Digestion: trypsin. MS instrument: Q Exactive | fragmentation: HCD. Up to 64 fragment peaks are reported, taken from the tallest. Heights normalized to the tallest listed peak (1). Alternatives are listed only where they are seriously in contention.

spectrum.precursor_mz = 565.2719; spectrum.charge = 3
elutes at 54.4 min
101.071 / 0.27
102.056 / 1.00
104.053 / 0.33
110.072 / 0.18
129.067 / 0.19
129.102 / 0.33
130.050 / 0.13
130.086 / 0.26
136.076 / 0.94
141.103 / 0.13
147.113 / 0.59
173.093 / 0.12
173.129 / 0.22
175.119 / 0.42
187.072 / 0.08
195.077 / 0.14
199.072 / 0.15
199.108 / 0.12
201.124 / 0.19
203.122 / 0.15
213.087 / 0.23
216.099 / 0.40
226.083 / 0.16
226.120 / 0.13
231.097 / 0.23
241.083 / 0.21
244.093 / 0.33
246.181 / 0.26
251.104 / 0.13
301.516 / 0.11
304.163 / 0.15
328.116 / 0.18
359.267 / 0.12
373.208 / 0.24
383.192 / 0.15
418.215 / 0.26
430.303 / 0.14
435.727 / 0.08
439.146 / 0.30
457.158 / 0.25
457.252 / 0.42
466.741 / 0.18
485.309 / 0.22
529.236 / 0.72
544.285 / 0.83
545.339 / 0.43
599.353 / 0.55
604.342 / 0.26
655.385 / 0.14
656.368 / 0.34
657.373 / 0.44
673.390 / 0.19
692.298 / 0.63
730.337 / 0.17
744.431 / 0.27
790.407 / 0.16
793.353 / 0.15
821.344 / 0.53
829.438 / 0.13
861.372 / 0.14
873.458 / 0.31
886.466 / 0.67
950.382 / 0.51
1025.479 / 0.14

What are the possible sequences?
* NREEYEEAQDAIVK: almost certain

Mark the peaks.
mz,ion
101.071,Q immonium
102.056,E immonium
129.102,y(1)-H2O
130.086,y(1)-NH3
136.076,Y immonium
147.113,y(1)
246.181,y(2)
359.267,y(3)
430.303,y(4)
529.236,b(4)
545.339,y(5)
655.385,y(6)-H2O
656.368,y(6)-NH3
673.390,y(6)
692.298,b(5)
744.431,y(7)
793.353,a(6)
821.344,b(6)
873.458,y(8)
950.382,b(7)

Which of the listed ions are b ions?
b4, b5, b6 and b7.

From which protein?
DNA mismatch repair protein (MSH2, A0A8V0Z2L4, Gallus gallus), residues 561 to 574 (not unique: other genes encoding it, 1).

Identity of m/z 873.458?
That peak, m/z 873.458, is y(8): the last 8 residues (EAQDAIVK), charge 1+.